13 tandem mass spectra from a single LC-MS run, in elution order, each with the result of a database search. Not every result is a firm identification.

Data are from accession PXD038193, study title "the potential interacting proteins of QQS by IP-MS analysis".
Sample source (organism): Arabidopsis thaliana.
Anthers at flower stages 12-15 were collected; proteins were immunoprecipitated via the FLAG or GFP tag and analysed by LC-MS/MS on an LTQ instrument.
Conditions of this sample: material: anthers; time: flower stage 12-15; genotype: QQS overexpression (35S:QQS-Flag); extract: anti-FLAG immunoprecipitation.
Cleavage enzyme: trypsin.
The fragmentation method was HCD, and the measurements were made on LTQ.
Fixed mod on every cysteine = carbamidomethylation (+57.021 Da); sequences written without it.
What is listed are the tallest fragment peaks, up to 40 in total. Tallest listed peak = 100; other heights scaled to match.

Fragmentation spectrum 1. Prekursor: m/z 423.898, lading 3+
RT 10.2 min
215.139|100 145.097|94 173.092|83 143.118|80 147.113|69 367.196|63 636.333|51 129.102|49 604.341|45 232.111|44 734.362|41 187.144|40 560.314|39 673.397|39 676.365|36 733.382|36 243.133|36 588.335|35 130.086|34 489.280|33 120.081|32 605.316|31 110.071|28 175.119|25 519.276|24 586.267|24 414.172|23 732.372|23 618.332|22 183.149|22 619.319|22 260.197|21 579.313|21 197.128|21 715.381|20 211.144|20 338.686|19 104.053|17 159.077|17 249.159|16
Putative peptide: TATITPIHSNSK
Posterior probability: 0.60
Annotation:
215.139|100(?) 145.097|94(a2) 173.092|83(b2) 143.118|80(?) 147.113|69(y1) 367.196|63(?) 636.333|51(?) 129.102|49(y1-H2O) 604.341|45(?) 232.111|44(?) 734.362|41(?) 187.144|40(?) 560.314|39(?) 673.397|39(?) 676.365|36(?) 733.382|36(?) 243.133|36(?) 588.335|35(?) 130.086|34(y1-NH3) 489.280|33(?) 120.081|32(?) 605.316|31(?) 110.071|28(Imm-H) 175.119|25(?) 519.276|24(?) 586.267|24(?) 414.172|23(?) 732.372|23(?) 618.332|22(?) 183.149|22(?) 619.319|22(?) 260.197|21(?) 579.313|21(?) 197.128|21(?) 715.381|20(?) 211.144|20(?) 338.686|19(?) 104.053|17(?) 159.077|17(?) 249.159|16(?)

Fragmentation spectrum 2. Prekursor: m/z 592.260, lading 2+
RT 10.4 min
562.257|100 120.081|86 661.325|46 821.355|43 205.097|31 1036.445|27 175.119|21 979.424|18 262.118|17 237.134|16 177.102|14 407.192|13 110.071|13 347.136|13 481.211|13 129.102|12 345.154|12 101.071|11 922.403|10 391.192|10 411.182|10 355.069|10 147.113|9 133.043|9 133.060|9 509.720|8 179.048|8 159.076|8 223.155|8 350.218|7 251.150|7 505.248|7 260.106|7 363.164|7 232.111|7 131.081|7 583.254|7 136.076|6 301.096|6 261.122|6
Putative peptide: FGGTCVGNSER
Posterior probability: 0.99
Annotation:
562.257|100(y5) 120.081|86(Imm-F) 661.325|46(y6) 821.355|43(y7) 205.097|31(b2) 1036.445|27(y10) 175.119|21(y1) 979.424|18(y9) 262.118|17(b3) 237.134|16(?) 177.102|14(a2) 407.192|13(?) 110.071|13(?) 347.136|13(?) 481.211|13(y9-H2O(2+)) 129.102|12(?) 345.154|12(b4-H2O) 101.071|11(?) 922.403|10(y8) 391.192|10(y3) 411.182|10(y7(2+)) 355.069|10(?) 147.113|9(?) 133.043|9(Imm-C(cam)) 133.060|9(?) 509.720|8(y10-H2O(2+)) 179.048|8(?) 159.076|8(GT internal) 223.155|8(?) 350.218|7(?) 251.150|7(?) 505.248|7(?) 260.106|7(CV internal) 363.164|7(b4) 232.111|7(CV-CO internal) 131.081|7(GT-CO internal) 583.254|7(parent-H2O(2+)) 136.076|6(?) 301.096|6(?) 261.122|6(?)

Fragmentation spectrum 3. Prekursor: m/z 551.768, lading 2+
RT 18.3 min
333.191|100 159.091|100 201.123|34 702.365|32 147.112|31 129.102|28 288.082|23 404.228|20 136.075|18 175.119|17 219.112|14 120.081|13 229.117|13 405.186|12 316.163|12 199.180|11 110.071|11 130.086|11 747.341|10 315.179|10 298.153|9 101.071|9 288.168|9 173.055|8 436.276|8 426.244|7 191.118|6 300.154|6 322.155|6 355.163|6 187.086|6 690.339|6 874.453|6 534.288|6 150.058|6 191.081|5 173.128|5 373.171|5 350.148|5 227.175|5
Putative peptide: GDDIPEDTIK
Posterior probability: 0.90
Annotation:
333.191|100(?) 159.091|100(?) 201.123|34(?) 702.365|32(y6) 147.112|31(y1) 129.102|28(y1-H2O) 288.082|23(b3) 404.228|20(?) 136.075|18(?) 175.119|17(?) 219.112|14(?) 120.081|13(?) 229.117|13(?) 405.186|12(?) 316.163|12(?) 199.180|11(?) 110.071|11(?) 130.086|11(y1-NH3) 747.341|10(?) 315.179|10(?) 298.153|9(?) 101.071|9(?) 288.168|9(?) 173.055|8(b2) 436.276|8(?) 426.244|7(?) 191.118|6(?) 300.154|6(?) 322.155|6(?) 355.163|6(?) 187.086|6(?) 690.339|6(?) 874.453|6(?) 534.288|6(?) 150.058|6(?) 191.081|5(?) 173.128|5(?) 373.171|5(?) 350.148|5(?) 227.175|5(?)

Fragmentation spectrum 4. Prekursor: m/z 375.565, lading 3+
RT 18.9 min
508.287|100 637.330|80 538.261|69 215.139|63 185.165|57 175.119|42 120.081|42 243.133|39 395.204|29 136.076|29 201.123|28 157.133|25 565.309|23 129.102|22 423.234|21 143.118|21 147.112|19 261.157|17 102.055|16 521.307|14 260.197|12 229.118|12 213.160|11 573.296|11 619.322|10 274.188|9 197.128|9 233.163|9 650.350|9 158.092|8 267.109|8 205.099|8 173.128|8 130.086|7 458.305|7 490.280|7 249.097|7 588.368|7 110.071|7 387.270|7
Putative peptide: KPQIEAAIVR
Posterior probability: 0.90
Annotation:
508.287|100(?) 637.330|80(?) 538.261|69(?) 215.139|63(?) 185.165|57(?) 175.119|42(y1) 120.081|42(?) 243.133|39(?) 395.204|29(?) 136.076|29(?) 201.123|28(?) 157.133|25(?) 565.309|23(?) 129.102|22(?) 423.234|21(?) 143.118|21(?) 147.112|19(?) 261.157|17(?) 102.055|16(Imm-E) 521.307|14(?) 260.197|12(?) 229.118|12(?) 213.160|11(?) 573.296|11(?) 619.322|10(?) 274.188|9(y2) 197.128|9(?) 233.163|9(?) 650.350|9(b6-NH3) 158.092|8(y1-NH3) 267.109|8(?) 205.099|8(?) 173.128|8(?) 130.086|7(?) 458.305|7(y4) 490.280|7(y9-NH3(2+)) 249.097|7(?) 588.368|7(?) 110.071|7(?) 387.270|7(y3)

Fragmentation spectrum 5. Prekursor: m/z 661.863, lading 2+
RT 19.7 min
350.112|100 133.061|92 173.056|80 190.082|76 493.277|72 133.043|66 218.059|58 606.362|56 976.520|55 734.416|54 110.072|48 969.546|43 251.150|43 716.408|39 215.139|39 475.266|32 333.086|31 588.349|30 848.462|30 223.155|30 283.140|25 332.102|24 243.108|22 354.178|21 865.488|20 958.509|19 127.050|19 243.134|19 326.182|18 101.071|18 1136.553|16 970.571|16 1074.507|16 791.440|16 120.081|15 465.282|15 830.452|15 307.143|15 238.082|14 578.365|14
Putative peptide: APGGAPANVAVGVSR
Posterior probability: 0.60
Annotation:
350.112|100(?) 133.061|92(?) 173.056|80(?) 190.082|76(?) 493.277|72(?) 133.043|66(?) 218.059|58(?) 606.362|56(?) 976.520|55(?) 734.416|54(?) 110.072|48(?) 969.546|43(y10) 251.150|43(?) 716.408|39(?) 215.139|39(?) 475.266|32(?) 333.086|31(?) 588.349|30(y6) 848.462|30(?) 223.155|30(?) 283.140|25(b4) 332.102|24(?) 243.108|22(?) 354.178|21(b5) 865.488|20(?) 958.509|19(?) 127.050|19(?) 243.134|19(?) 326.182|18(a5) 101.071|18(?) 1136.553|16(?) 970.571|16(?) 1074.507|16(?) 791.440|16(?) 120.081|15(?) 465.282|15(?) 830.452|15(?) 307.143|15(?) 238.082|14(?) 578.365|14(?)

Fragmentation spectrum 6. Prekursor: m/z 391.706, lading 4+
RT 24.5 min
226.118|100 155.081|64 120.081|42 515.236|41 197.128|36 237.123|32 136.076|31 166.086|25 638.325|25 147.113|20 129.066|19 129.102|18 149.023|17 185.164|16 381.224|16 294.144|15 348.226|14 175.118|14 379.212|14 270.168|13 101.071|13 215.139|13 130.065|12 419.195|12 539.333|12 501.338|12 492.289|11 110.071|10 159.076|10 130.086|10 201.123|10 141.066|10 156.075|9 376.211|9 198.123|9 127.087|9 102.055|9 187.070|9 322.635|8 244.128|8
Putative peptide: RGWDAQVLGEAPHK
Posterior probability: 0.90
Annotation:
226.118|100(?) 155.081|64(?) 120.081|42(?) 515.236|41(b4) 197.128|36(?) 237.123|32(?) 136.076|31(?) 166.086|25(?) 638.325|25(y6) 147.113|20(y1) 129.066|19(?) 129.102|18(y1-H2O) 149.023|17(?) 185.164|16(?) 381.224|16(y3) 294.144|15(?) 348.226|14(?) 175.118|14(?) 379.212|14(?) 270.168|13(?) 101.071|13(Imm-Q) 215.139|13(?) 130.065|12(?) 419.195|12(?) 539.333|12(?) 501.338|12(?) 492.289|11(?) 110.071|10(Imm-H) 159.076|10(?) 130.086|10(y1-NH3) 201.123|10(?) 141.066|10(?) 156.075|9(?) 376.211|9(y7(2+)) 198.123|9(?) 127.087|9(?) 102.055|9(Imm-E) 187.070|9(?) 322.635|8(?) 244.128|8(?)

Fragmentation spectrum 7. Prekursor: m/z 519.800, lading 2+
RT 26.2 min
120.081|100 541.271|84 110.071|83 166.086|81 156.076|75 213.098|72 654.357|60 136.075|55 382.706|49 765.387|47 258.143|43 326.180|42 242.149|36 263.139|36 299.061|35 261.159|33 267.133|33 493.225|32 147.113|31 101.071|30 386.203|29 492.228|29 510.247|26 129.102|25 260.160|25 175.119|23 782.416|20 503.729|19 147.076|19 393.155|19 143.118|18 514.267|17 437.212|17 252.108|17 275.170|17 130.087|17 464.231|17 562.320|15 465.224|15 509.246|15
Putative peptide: HNLVSELVK
Posterior probability: 0.90
Annotation:
120.081|100(?) 541.271|84(?) 110.071|83(Imm-H) 166.086|81(?) 156.076|75(?) 213.098|72(?) 654.357|60(?) 136.075|55(?) 382.706|49(?) 765.387|47(?) 258.143|43(?) 326.180|42(?) 242.149|36(?) 263.139|36(?) 299.061|35(?) 261.159|33(?) 267.133|33(?) 493.225|32(?) 147.113|31(y1) 101.071|30(?) 386.203|29(?) 492.228|29(?) 510.247|26(?) 129.102|25(y1-H2O) 260.160|25(?) 175.119|23(?) 782.416|20(?) 503.729|19(?) 147.076|19(?) 393.155|19(?) 143.118|18(?) 514.267|17(?) 437.212|17(?) 252.108|17(b2) 275.170|17(?) 130.087|17(y1-NH3) 464.231|17(?) 562.320|15(?) 465.224|15(?) 509.246|15(?)

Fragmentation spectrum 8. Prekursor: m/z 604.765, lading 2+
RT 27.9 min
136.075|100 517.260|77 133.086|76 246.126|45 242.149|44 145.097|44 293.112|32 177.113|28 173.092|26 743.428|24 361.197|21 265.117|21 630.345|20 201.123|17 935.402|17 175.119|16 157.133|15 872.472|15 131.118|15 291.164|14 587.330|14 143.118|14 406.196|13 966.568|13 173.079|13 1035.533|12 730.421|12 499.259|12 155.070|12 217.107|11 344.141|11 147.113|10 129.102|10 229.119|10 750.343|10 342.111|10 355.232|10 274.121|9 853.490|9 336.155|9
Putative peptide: CIEMQADWR
Posterior probability: 0.90
Annotation:
136.075|100(?) 517.260|77(?) 133.086|76(?) 246.126|45(a2) 242.149|44(?) 145.097|44(?) 293.112|32(?) 177.113|28(?) 173.092|26(?) 743.428|24(?) 361.197|21(y2) 265.117|21(?) 630.345|20(?) 201.123|17(?) 935.402|17(y7) 175.119|16(y1) 157.133|15(?) 872.472|15(?) 131.118|15(?) 291.164|14(?) 587.330|14(?) 143.118|14(?) 406.196|13(?) 966.568|13(?) 173.079|13(?) 1035.533|12(?) 730.421|12(?) 499.259|12(?) 155.070|12(?) 217.107|11(?) 344.141|11(?) 147.113|10(?) 129.102|10(?) 229.119|10(?) 750.343|10(?) 342.111|10(?) 355.232|10(?) 274.121|9(b2) 853.490|9(?) 336.155|9(?)

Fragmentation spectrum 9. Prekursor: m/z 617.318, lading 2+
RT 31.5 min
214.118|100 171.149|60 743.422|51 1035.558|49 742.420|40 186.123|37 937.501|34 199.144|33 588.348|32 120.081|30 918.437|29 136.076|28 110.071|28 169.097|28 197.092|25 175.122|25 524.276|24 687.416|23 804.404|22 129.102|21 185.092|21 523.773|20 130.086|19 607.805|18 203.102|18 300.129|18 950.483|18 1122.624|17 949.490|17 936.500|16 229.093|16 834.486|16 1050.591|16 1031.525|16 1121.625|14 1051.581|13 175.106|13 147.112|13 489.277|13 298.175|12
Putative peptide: TTLNWENVTR
Posterior probability: 0.99
Annotation:
214.118|100(?) 171.149|60(?) 743.422|51(?) 1035.558|49(?) 742.420|40(?) 186.123|37(?) 937.501|34(?) 199.144|33(?) 588.348|32(?) 120.081|30(?) 918.437|29(y7) 136.076|28(?) 110.071|28(?) 169.097|28(?) 197.092|25(?) 175.122|25(y1) 524.276|24(?) 687.416|23(?) 804.404|22(y6) 129.102|21(?) 185.092|21(b2-H2O) 523.773|20(?) 130.086|19(?) 607.805|18(?) 203.102|18(b2) 300.129|18(?) 950.483|18(?) 1122.624|17(?) 949.490|17(?) 936.500|16(?) 229.093|16(?) 834.486|16(?) 1050.591|16(?) 1031.525|16(y8) 1121.625|14(?) 1051.581|13(?) 175.106|13(a2) 147.112|13(?) 489.277|13(y4) 298.175|12(b3-H2O)
Further peaks fit a co-eluting peptide: VVSNFVAQTIR (2+), giving b2 199.144, y5 588.348, y6 687.416, y7 834.486, y9 1035.558

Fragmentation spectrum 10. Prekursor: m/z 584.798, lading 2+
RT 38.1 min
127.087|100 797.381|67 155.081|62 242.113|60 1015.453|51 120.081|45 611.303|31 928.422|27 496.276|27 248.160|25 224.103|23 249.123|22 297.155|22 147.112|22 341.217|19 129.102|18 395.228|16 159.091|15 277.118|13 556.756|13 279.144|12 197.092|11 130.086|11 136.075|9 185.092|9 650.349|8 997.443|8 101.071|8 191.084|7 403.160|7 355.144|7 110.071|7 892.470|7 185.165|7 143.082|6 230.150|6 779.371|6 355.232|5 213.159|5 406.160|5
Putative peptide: FEELGVEFAK
Posterior probability: 0.90
Annotation:
127.087|100(?) 797.381|67(?) 155.081|62(?) 242.113|60(?) 1015.453|51(?) 120.081|45(Imm-F) 611.303|31(?) 928.422|27(?) 496.276|27(?) 248.160|25(?) 224.103|23(?) 249.123|22(a2) 297.155|22(?) 147.112|22(y1) 341.217|19(?) 129.102|18(y1-H2O) 395.228|16(?) 159.091|15(?) 277.118|13(b2) 556.756|13(?) 279.144|12(?) 197.092|11(?) 130.086|11(y1-NH3) 136.075|9(?) 185.092|9(?) 650.349|8(y6) 997.443|8(?) 101.071|8(?) 191.084|7(?) 403.160|7(?) 355.144|7(?) 110.071|7(?) 892.470|7(y8) 185.165|7(?) 143.082|6(?) 230.150|6(?) 779.371|6(?) 355.232|5(?) 213.159|5(?) 406.160|5(b3)
Further peaks fit a co-eluting peptide: GPSMWDTFTK (2+), giving b2 155.081, b3 242.113, y2 248.160, y3 395.228, y4 496.276, y5 611.303, y6 797.381, y7 928.422, y8 1015.453

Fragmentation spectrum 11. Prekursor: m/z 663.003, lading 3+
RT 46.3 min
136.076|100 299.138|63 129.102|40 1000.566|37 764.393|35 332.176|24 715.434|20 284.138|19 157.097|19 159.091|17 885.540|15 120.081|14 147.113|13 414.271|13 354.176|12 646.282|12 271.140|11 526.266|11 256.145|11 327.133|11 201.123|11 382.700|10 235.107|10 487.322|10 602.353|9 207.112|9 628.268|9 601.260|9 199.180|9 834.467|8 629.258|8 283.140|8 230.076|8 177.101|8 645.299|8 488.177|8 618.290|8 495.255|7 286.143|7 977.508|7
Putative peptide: GVNPWIEVDGGVTPANAYK
Posterior probability: 0.90
Annotation:
136.076|100(Imm-Y) 299.138|63(?) 129.102|40(a2) 1000.566|37(?) 764.393|35(y7) 332.176|24(y6(2+)) 715.434|20(?) 284.138|19(PW internal) 157.097|19(b2) 159.091|17(Imm-W) 885.540|15(?) 120.081|14(?) 147.113|13(y1) 414.271|13(?) 354.176|12(PANA internal) 646.282|12(?) 271.140|11(b3) 526.266|11(PWIE internal) 256.145|11(PW-CO internal) 327.133|11(?) 201.123|11(VT internal) 382.700|10(y7(2+)) 235.107|10(AY internal) 487.322|10(?) 602.353|9(?) 207.112|9(AY-CO internal) 628.268|9(?) 601.260|9(?) 199.180|9(?) 834.467|8(?) 629.258|8(?) 283.140|8(PAN internal) 230.076|8(DGG internal) 177.101|8(?) 645.299|8(?) 488.177|8(?) 618.290|8(?) 495.255|7(y4) 286.143|7(?) 977.508|7(y10)

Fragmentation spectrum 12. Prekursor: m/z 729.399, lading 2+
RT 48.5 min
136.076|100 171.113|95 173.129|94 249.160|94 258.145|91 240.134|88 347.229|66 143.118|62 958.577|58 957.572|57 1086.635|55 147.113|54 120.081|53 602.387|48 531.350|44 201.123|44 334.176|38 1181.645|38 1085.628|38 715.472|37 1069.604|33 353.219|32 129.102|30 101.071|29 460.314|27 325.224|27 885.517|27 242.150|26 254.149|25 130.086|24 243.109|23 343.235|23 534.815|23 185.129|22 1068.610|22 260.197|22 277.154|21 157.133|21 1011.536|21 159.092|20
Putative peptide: YIGLTDSYLSVVK
Posterior probability: 0.90
Annotation:
136.076|100(Imm-Y) 171.113|95(?) 173.129|94(?) 249.160|94(a2) 258.145|91(?) 240.134|88(?) 347.229|66(?) 143.118|62(?) 958.577|58(?) 957.572|57(?) 1086.635|55(?) 147.113|54(y1) 120.081|53(?) 602.387|48(?) 531.350|44(?) 201.123|44(?) 334.176|38(b3) 1181.645|38(y11) 1085.628|38(?) 715.472|37(?) 1069.604|33(?) 353.219|32(?) 129.102|30(y1-H2O) 101.071|29(?) 460.314|27(?) 325.224|27(?) 885.517|27(?) 242.150|26(?) 254.149|25(?) 130.086|24(y1-NH3) 243.109|23(?) 343.235|23(?) 534.815|23(?) 185.129|22(?) 1068.610|22(?) 260.197|22(?) 277.154|21(b2) 157.133|21(?) 1011.536|21(y9) 159.092|20(?)
Further peaks fit a co-eluting peptide: VASIQNQLAALSLK (2+), giving b2 171.113, b3 258.145, y2 260.197, y3 347.229, y4 460.314, y5 531.350, y6 602.387, y7 715.472, y9 957.572, y10 1085.628

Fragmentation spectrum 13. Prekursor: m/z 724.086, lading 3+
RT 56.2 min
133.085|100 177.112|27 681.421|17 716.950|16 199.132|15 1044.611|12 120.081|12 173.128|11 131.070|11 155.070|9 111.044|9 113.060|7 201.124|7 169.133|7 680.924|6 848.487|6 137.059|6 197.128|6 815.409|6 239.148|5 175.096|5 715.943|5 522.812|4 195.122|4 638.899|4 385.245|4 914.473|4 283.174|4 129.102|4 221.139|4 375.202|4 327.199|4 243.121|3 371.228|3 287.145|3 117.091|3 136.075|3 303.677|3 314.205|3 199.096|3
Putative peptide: TVLAVTDDVVLPVSSVLAIMK
Posterior probability: 0.90
Annotation:
133.085|100(?) 177.112|27(?) 681.421|17(?) 716.950|16(?) 199.132|15(?) 1044.611|12(y10) 120.081|12(?) 173.128|11(a2) 131.070|11(?) 155.070|9(?) 111.044|9(?) 113.060|7(?) 201.124|7(b2) 169.133|7(?) 680.924|6(?) 848.487|6(y8) 137.059|6(?) 197.128|6(?) 815.409|6(b8) 239.148|5(?) 175.096|5(?) 715.943|5(?) 522.812|4(y10(2+)) 195.122|4(?) 638.899|4(?) 385.245|4(b4) 914.473|4(b9) 283.174|4(?) 129.102|4(y1-H2O) 221.139|4(?) 375.202|4(?) 327.199|4(?) 243.121|3(?) 371.228|3(?) 287.145|3(?) 117.091|3(?) 136.075|3(?) 303.677|3(?) 314.205|3(b3) 199.096|3(?)